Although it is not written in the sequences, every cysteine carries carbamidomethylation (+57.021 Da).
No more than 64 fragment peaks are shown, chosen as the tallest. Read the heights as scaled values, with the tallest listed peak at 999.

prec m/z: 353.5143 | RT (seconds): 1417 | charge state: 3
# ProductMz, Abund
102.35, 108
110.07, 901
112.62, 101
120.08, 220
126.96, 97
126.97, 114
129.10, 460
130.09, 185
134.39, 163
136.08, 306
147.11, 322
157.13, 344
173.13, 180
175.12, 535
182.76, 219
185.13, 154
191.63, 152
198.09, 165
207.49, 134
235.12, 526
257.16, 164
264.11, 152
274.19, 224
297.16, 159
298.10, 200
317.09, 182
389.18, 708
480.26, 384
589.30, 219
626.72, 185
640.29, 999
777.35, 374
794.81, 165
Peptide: LAPHCSFAR (confidence 0.99)
Mods: only the fixed ones; Precursor mass error: +7.9 ppm; Share of listed intensity explained: 56%; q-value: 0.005; Source protein: Transmembrane protein 161A (TMEM161A, Q9NX61); Organism: Homo sapiens; Precursor neutral mass: 1057.521 Da
Peak annotations:
H immonium	110.07
F immonium	120.08
a2	157.13
y1	175.12
b2	185.13
int. PH	235.12
int. HC	298.10
y6²⁺	389.18
y4	480.26
y5	640.29
y6	777.35

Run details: Species sampled: Homo sapiens. Sample conditions: strain: RKO; material: cell lysate; health: colorectal cancer; treatment: glyceraldehyde 3-phosphate. Digestion protease: trypsin. How were the spectra acquired? On Orbitrap Fusion Lumos, using HCD.